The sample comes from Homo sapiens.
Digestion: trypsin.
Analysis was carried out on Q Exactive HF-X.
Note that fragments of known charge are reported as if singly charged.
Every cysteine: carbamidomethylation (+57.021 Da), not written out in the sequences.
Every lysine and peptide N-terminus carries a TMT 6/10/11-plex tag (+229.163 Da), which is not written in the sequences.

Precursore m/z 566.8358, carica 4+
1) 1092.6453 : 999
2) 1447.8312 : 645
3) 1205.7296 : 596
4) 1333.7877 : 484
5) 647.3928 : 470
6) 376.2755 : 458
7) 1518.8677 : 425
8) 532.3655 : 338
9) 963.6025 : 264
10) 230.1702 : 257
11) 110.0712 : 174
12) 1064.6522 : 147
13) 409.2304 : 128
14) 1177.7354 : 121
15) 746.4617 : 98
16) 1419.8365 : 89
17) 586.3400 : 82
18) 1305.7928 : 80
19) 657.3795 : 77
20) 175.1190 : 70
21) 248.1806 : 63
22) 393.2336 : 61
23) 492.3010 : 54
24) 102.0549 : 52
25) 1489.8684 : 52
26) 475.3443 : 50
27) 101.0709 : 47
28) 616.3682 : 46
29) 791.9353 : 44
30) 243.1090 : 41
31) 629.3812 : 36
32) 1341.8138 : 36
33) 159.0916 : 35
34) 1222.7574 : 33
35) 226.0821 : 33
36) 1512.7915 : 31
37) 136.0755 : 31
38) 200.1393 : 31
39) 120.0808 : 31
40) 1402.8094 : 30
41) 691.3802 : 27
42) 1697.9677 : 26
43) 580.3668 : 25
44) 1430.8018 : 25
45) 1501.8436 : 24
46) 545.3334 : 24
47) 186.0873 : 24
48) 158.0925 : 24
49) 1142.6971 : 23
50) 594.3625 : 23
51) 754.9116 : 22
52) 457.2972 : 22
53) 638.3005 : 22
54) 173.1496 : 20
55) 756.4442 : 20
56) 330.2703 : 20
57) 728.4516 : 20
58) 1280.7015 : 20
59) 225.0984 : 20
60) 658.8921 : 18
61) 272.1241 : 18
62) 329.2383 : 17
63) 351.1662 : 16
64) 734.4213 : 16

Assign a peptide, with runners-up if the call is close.
YVNKEIQNAVN[+0.9840]GVK
Certainty: secure
Alternative assignments: -

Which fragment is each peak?
376.2755 (y(1)), 475.3443 (y(2)), 532.3655 (y(3)), 647.3928 (y(4)), 746.4617 (y(5)), 393.2336 (b(1)), 492.3010 (b(2)), 963.6025 (b(4)), 1092.6453 (b(5)), 1205.7296 (b(6)), 1333.7877 (b(7)), 1447.8312 (b(8)), 1518.8677 (b(9)), 629.3812 (y(4)-H2O), 594.3625 (b(6)-H2O++), 1430.8018 (b(8)-NH3), 1501.8436 (b(9)-NH3), 1064.6522 (a(5)), 1177.7354 (a(6)), 1305.7928 (a(7)), 1419.8365 (a(8)), 158.0925 (int NA-CO), 186.0873 (int NA), 243.1090 (int QN), 272.1241 (int VN[+0.9840]G), 728.4516 (int KEIQ), 101.0709 (immonium Q), 102.0549 (immonium E), 136.0755 (immonium Y), 230.1702 (tag ion)